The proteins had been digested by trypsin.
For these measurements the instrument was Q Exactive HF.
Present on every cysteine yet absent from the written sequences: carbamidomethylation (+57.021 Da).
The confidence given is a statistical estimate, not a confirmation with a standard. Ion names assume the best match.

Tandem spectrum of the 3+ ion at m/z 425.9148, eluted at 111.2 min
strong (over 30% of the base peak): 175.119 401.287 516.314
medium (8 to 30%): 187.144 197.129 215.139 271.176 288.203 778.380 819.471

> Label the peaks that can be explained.
* 175.119 = y1 +R
* 288.203 = y2 +L
* 401.287 = y3 +L
* 516.314 = y4 +D
* 819.471 = y7 +GFV
* 271.176 = y2-NH3
* 215.139 = a2

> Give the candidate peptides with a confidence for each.
EITLGFVDLLR
Match probability: 0.99
Other contenders: none

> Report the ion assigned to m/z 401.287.
mz=401.287; ion=y3; description=the last 3 residues (LLR), charge 1+